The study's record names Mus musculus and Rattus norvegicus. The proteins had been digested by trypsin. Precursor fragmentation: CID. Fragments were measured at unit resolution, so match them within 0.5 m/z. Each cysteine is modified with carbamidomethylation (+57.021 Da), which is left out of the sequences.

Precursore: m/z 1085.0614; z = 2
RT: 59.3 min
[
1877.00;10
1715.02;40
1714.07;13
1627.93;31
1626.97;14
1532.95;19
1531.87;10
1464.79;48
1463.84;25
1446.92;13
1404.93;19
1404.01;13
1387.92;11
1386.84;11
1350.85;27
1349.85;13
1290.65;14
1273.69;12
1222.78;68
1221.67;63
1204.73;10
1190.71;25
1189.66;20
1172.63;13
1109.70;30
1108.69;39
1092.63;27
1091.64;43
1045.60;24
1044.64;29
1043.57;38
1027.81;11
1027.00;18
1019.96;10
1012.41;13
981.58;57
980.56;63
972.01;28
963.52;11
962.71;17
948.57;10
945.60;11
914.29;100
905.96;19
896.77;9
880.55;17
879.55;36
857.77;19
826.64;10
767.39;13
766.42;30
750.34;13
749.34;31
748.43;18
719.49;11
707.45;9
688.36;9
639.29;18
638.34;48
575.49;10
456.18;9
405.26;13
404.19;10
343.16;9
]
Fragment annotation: 638.34 -> y5, 766.42 -> y6 +Q, 879.55 -> y7 +L, 980.56 -> y8 +T, 1108.69 -> y9 +Q, 1221.67 -> y10 +L, 1349.85 -> y11 +K, 1463.84 -> y12 +N, 1626.97 -> y13 +Y, 1714.07 -> y14 +S, 857.77 -> y14++, 914.29 -> y15++ +L, 343.16 -> b3 +NLD, 456.18 -> b4 +L, 948.57 -> b8, 1189.66 -> b10 +LQ, 1290.65 -> b11 +T, 1531.87 -> b13 +LQ, 404.19 -> y3-H2O, 405.26 -> y3-NH3, 748.43 -> y6-H2O, 1204.73 -> y10-NH3, 688.36 -> b6-H2O, 1043.57 -> b9-H2O, 1172.63 -> b10-NH3, 1273.69 -> b11-NH3, 1386.84 -> b12-NH3, 639.29 -> y5 isotope, 767.39 -> y6 isotope, 880.55 -> y7 isotope, 1044.64 -> b9-H2O isotope, 1109.70 -> y9 isotope, 1387.92 -> b12-NH3 isotope
Likeliest peptide: NLDLSYNKLQTLQSEQFK, very high, 99%
Mods: none; Formula: C96H153N25O32; Calculated monoisotopic mass: 2168.1113 Da; Bond coverage: 11 of 17; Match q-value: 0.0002; Order not fixed by the main ion series: N1-D3, S14-K18